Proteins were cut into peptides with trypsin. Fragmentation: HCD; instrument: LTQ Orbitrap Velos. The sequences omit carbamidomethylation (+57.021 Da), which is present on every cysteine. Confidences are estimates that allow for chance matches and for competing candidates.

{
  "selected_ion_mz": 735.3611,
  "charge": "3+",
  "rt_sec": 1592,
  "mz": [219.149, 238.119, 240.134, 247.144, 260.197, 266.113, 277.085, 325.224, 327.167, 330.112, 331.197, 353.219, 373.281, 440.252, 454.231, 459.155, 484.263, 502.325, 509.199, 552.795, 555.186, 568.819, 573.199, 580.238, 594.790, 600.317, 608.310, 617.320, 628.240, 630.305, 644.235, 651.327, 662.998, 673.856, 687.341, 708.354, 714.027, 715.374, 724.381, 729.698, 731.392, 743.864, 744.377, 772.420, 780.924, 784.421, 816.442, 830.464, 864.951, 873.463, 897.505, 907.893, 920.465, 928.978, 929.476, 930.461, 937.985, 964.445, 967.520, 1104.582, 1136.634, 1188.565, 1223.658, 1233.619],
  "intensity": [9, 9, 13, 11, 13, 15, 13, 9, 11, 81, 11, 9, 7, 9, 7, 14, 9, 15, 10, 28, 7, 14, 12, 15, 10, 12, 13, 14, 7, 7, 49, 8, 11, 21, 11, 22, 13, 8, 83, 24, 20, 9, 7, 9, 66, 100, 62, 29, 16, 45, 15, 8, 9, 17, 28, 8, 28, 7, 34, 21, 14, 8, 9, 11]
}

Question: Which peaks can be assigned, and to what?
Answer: 260.197 -> y2 +LK; 373.281 -> y3 +L; 502.325 -> y4 +E; 731.392 -> y6 +ND; 830.464 -> y7 +V; 967.520 -> y8 +H; 484.263 -> y8^2; 1104.582 -> y9 +H; 552.795 -> y9^2; 1233.619 -> y10 +E; 617.320 -> y10^2; 673.856 -> y11^2 +I; 724.381 -> y12^2 +T; 780.924 -> y13^2 +L; 816.442 -> y14^2 +A; 873.463 -> y15^2 +N; 937.985 -> y16^2 +E; 330.112 -> b3 +(-17.03)-QAM(+15.99); 459.155 -> b4 +E; 573.199 -> b5 +N; 644.235 -> b6 +A; 608.310 -> y10-H2O^2; 715.374 -> y12-H2O^2; 864.951 -> y15-NH3^2; 928.978 -> y16-H2O^2; 929.476 -> y16-NH3^2; 266.113 -> b3-CH4SO; 509.199 -> b5-CH4SO; 555.186 -> b5-H2O; 580.238 -> b6-CH4SO; 907.893 -> b16-NH3^2; 714.027 -> p-CH4SO^3; 277.085 -> int(M(+15.99)E)

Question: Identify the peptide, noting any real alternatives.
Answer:
1. (-17.03)-QAM(+15.99)ENALTIEHHVNDELLK: 0.99